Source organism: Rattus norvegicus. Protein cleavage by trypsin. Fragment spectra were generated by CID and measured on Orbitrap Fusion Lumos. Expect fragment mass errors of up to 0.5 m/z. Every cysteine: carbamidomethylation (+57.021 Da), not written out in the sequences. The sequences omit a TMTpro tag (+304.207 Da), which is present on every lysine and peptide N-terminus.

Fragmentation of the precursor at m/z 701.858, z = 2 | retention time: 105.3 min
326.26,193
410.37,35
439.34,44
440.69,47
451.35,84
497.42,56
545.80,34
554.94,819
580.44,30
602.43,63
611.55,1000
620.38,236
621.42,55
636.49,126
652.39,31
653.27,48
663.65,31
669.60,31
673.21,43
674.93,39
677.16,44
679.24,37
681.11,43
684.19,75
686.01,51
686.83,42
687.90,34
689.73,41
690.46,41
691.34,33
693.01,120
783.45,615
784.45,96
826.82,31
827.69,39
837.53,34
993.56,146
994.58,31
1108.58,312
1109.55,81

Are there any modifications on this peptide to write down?
No modification to report.

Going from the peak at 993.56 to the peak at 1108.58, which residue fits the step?
They sit 115.02 apart, and that matches aspartate (D) (residue mass 115.03).

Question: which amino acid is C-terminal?
Residue: tyrosine (Y).

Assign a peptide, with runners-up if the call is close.
AEDYPIDLY (prob. 98%)

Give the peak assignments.
* 410.37 = y3+
* 620.38 = b3+ or y5+
* 693.01 = precursor-H2O++
* 783.45 = y6+
* 784.45 = y6+ iso1
* 993.56 = b6+
* 994.58 = b6+ iso1
* 1108.58 = b7+
* 1109.55 = b7+ iso1